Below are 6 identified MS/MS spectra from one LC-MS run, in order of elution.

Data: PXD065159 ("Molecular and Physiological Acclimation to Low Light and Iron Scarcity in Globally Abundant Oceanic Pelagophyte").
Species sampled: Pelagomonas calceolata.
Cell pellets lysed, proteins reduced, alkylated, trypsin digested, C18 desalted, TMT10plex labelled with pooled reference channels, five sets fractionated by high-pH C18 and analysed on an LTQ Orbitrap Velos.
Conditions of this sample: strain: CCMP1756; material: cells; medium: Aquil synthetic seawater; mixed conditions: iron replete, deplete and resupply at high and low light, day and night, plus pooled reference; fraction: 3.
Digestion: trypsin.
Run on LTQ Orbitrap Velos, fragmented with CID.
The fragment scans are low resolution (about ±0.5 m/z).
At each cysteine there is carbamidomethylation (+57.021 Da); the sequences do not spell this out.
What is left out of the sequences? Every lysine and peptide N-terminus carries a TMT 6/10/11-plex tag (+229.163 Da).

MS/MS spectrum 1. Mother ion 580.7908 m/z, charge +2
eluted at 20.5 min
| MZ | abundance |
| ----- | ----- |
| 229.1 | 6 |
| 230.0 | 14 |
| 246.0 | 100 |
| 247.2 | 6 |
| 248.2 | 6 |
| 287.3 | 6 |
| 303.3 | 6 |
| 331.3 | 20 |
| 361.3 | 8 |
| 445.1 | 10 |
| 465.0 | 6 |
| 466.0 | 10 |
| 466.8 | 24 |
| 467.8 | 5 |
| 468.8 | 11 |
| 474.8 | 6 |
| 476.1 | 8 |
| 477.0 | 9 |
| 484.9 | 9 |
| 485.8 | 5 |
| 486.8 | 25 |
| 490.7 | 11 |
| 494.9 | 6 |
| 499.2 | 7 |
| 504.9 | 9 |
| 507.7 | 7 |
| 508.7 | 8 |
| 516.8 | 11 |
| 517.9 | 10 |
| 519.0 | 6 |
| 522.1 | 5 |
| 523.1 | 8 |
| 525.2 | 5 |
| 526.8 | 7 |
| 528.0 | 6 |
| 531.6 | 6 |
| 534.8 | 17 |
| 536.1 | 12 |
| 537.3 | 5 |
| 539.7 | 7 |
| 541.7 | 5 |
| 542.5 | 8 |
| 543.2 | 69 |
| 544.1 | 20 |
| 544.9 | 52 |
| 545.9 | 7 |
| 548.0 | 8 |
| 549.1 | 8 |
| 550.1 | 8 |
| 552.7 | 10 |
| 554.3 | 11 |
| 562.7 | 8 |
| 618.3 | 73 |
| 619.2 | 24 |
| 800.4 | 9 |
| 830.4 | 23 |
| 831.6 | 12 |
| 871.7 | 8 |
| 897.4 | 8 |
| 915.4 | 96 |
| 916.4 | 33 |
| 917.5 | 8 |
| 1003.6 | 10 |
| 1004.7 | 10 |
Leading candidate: TPDAGEDAR
Match probability: 98%
Also possible: none close
PTMs: only the fixed ones
Stretches of unproven order: P2-D3, A4-E6, A8-R9
Identified fragments: 246.0: y2, 361.3: y3, 618.3: y6, 830.4: y8, 331.3: b1, 543.2: b3, 800.4: b6, 915.4: b7, 229.1: y2-NH3, 525.2: b3-H2O, 897.4: b7-H2O, 303.3: a1, 544.1: b3 13C, 619.2: y6 13C, 831.6: y8 13C, 916.4: b7 13C

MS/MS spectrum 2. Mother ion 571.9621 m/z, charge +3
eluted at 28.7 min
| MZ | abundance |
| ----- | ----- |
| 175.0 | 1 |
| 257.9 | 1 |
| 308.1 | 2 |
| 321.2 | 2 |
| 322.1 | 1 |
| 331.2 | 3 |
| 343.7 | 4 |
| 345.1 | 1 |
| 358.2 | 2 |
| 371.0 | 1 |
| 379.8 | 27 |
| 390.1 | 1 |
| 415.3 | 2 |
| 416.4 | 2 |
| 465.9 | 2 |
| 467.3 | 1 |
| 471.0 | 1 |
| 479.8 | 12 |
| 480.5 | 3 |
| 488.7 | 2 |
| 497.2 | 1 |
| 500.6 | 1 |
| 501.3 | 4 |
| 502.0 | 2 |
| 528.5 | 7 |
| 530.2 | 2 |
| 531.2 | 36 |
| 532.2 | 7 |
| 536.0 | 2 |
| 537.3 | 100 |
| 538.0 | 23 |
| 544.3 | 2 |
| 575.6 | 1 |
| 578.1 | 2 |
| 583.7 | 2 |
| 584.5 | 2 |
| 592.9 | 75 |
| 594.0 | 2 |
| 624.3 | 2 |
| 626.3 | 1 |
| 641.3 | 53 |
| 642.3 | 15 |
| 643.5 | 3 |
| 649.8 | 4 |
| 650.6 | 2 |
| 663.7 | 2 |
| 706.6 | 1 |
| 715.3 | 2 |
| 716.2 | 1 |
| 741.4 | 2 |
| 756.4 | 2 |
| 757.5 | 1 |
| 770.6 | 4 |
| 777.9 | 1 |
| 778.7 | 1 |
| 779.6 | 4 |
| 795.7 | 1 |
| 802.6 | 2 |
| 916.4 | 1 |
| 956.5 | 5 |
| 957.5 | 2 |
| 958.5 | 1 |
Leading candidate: QREDAEDPQLQR
Match probability: 99%
Also possible: none close
PTMs: only the fixed ones
Stretches of unproven order: Q1-D4, P8-Q9, L10-Q11
Identified fragments: 641.3: y5, 956.5: y8, 379.8: b4++, 415.3: b5++, 479.8: b6++, 537.3: b7++, 649.8: b9++, 770.6: b11++, 741.4: b4-NH3, 642.3: y5 13C, 957.5: y8 13C

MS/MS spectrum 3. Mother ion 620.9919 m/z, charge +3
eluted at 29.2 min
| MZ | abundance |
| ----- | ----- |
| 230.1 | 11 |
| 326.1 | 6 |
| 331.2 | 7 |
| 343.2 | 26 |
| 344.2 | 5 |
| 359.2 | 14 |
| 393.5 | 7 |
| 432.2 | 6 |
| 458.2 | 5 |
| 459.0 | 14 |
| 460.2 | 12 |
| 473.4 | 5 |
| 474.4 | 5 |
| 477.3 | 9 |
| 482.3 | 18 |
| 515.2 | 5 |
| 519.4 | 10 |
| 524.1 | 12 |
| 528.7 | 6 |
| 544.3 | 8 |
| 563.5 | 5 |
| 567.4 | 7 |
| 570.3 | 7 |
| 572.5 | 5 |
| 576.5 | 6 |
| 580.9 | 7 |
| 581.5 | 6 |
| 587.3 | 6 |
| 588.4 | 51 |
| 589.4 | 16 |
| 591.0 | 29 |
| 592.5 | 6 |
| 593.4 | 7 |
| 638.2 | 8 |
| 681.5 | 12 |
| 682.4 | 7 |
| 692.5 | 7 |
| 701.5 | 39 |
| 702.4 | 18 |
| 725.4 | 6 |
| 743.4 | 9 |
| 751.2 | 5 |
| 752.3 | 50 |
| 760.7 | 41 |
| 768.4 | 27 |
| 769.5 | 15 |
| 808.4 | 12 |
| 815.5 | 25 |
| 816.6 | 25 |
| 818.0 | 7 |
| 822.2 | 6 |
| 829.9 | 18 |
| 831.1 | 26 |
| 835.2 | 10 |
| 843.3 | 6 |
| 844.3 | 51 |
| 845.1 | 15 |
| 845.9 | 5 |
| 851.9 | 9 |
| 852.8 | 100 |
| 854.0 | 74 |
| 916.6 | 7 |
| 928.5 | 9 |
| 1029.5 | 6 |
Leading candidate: ETQLNTCSAQRPAR
Match probability: 99%
Also possible: none close
PTMs: only the fixed ones
Stretches of unproven order: T2-Q3, S8-R11
Identified fragments: 343.2: y3, 393.5: y7++, 473.4: y8++, 524.1: y9++, 580.9: y10++, 752.3: y13++, 359.2: b1, 588.4: b3, 815.5: b5, 916.6: b6, 459.0: b6++, 808.4: b12++, 844.3: b13++, 482.3: y4-NH3, 768.4: y7-NH3, 1029.5: y9-NH3, 570.3: b3-H2O, 331.2: a1, 432.2: a2, 701.5: b4 or y12++, 589.4: b3 13C, 769.5: y7-NH3 13C

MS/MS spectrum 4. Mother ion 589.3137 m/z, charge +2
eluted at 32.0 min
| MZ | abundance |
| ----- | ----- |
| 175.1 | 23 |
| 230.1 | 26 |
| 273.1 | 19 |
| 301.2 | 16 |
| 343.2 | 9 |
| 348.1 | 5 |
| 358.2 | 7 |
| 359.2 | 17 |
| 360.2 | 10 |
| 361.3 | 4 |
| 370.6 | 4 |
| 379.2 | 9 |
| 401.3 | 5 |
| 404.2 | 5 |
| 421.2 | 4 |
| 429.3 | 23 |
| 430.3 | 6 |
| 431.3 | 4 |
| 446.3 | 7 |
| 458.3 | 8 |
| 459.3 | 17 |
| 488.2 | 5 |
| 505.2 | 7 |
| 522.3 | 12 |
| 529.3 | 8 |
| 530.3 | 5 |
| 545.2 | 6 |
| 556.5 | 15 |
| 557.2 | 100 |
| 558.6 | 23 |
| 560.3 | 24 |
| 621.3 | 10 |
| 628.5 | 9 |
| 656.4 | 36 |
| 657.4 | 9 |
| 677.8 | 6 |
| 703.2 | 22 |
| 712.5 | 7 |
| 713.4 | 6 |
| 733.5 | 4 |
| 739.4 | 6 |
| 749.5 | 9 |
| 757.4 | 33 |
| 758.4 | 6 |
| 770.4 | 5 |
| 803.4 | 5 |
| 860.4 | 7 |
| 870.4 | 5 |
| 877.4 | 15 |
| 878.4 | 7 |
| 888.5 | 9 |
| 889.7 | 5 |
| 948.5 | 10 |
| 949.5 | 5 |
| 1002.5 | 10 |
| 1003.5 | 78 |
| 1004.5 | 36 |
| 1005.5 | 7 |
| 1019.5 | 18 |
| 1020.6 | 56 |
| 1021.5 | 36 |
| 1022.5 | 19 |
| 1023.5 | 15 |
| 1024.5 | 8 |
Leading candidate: AQQVTMDR
Match probability: 99%
Also possible: none close
PTMs: only the fixed ones
Stretches of unproven order: none
Identified fragments: 175.1: y1, 421.2: y3, 522.3: y4, 621.3: y5, 877.4: y7, 301.2: b1, 429.3: b2, 557.2: b3, 656.4: b4, 757.4: b5, 888.5: b6, 1003.5: b7, 404.2: y3-NH3, 505.2: y4-NH3, 739.4: b5-H2O, 870.4: b6-H2O, 401.3: a2, 529.3: a3, 273.1: y2-NH3 or a1, 430.3: b2 13C, 657.4: b4 13C, 758.4: b5 13C, 878.4: y7 13C, 889.7: b6 13C, 1004.5: b7 13C

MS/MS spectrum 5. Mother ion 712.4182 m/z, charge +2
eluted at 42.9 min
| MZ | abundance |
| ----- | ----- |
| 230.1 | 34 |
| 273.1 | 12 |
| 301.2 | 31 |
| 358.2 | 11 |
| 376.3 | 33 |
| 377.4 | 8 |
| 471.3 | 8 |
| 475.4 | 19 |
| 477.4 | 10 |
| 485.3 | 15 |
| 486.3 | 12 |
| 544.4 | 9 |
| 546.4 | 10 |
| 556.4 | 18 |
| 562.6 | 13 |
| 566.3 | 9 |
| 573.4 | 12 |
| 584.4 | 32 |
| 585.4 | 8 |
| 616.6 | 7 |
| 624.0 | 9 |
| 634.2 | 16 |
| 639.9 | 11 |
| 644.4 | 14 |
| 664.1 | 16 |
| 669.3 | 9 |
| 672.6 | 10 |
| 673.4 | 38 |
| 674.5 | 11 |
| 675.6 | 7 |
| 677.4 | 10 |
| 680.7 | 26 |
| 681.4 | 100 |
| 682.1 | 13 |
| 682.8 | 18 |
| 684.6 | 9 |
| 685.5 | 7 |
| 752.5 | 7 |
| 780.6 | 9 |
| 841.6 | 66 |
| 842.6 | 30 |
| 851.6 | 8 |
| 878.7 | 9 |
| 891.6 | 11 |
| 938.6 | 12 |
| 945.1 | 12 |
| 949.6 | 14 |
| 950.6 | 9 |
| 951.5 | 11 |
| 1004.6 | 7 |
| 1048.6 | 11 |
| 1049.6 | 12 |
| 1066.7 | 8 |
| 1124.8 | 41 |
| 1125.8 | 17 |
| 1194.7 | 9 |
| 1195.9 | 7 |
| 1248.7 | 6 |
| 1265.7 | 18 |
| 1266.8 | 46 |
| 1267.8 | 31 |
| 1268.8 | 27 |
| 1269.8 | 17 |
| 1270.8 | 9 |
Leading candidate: AGQSASFAVK
Match probability: 99%
Also possible: none close
PTMs: only the fixed ones
Stretches of unproven order: S6-F7
Identified fragments: 376.3: y1, 475.4: y2, 546.4: y3, 780.6: y5, 851.6: y6, 938.6: y7, 1066.7: y8, 562.6: y9++, 301.2: b1, 358.2: b2, 486.3: b3, 573.4: b4, 644.4: b5, 949.6: b8, 1048.6: b9, 1049.6: y8-NH3, 556.4: b4-NH3, 273.1: a1, 377.4: y1 13C, 950.6: b8 13C

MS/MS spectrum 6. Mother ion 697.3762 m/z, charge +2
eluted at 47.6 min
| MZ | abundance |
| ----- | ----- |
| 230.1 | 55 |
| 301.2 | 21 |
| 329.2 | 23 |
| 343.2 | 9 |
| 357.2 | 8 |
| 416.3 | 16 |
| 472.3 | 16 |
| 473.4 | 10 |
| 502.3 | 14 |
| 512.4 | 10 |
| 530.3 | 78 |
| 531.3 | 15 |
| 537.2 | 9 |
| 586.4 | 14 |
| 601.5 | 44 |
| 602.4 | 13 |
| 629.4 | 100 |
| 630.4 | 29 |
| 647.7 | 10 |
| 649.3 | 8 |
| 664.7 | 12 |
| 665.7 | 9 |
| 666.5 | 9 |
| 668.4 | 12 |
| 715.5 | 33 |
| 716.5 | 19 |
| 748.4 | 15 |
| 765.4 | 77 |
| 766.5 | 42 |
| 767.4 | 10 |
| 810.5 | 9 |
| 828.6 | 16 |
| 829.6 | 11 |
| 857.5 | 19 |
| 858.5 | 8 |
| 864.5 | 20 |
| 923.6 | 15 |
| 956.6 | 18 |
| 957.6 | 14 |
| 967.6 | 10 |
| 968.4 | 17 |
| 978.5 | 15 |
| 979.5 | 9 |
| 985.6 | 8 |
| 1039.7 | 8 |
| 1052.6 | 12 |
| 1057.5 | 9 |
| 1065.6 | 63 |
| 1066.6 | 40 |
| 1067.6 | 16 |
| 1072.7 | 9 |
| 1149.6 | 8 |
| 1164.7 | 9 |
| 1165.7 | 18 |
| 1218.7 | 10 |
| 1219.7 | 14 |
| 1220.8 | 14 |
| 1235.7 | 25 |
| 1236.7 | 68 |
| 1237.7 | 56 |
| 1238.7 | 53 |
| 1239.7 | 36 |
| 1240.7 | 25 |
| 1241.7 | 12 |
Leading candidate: VSNVPMQSFR
Match probability: 99%
Also possible: none close
PTMs: only the fixed ones
Stretches of unproven order: none
Identified fragments: 668.4: y5, 765.4: y6, 864.5: y7, 978.5: y8, 1065.6: y9, 329.2: b1, 416.3: b2, 530.3: b3, 629.4: b4, 857.5: b6, 985.6: b7, 1072.7: b8, 1219.7: b9, 748.4: y6-NH3, 512.4: b3-H2O, 967.6: b7-H2O, 301.2: a1, 502.3: a3, 601.5: a4, 531.3: b3 13C, 630.4: b4 13C, 766.5: y6 13C, 858.5: b6 13C, 979.5: y8 13C, 1066.6: y9 13C, 1220.8: b9 13C